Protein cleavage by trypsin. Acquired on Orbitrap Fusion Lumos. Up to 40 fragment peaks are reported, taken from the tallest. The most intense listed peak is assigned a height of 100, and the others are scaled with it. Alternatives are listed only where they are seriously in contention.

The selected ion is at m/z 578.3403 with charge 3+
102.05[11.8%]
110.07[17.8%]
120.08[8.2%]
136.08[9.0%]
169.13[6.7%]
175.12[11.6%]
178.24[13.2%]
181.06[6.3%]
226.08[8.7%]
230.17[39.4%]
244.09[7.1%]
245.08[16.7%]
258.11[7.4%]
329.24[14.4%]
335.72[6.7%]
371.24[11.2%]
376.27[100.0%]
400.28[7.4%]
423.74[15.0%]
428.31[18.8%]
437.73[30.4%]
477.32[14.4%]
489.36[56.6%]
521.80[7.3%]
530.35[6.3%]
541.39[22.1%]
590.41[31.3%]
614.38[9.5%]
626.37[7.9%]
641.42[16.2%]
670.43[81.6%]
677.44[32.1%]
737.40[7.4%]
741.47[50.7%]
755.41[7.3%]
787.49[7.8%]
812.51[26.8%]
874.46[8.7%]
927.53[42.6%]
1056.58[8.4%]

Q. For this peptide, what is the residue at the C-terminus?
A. Lysine, K.

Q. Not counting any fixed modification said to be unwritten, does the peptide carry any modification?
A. Modified: yes (a TMT 6/10/11-plex tag on the N-terminus and a TMT 6/10/11-plex tag on K12).

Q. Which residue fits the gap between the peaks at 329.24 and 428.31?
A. For a gap of 99.07, the match is valine (V), with residue mass 99.07.

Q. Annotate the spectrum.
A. 376.27 is y1 +K(+229.16) | 489.36 is y2 +L | 590.41 is y3 +T | 677.44 is y4 +S | 329.24 is b1 +(+229.16)-V | 428.31 is b2 +V | 541.39 is b3 +L | 670.43 is b4 +E | 741.47 is b5 +A | 812.51 is b6 +A | 927.53 is b7 +D | 1056.58 is b8 +E | 245.08 is internal-DE | 258.11 is internal-AAD | 102.05 is imm E | 230.17 is whole tag

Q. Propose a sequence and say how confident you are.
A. (+229.16)-VVLEAADESTLK(+229.16)
Reliability: high, 99%

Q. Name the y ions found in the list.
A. y1, y2, y3 and y4.

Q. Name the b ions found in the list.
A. b1, b2, b3, b4, b5, b6, b7 and b8.

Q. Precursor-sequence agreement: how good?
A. Error in ppm: -1.9 (calculated m/z 578.3414).

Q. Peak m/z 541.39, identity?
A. Assignment for m/z 541.39: b3, i.e. the first 3 residues (VVL), charge 1+.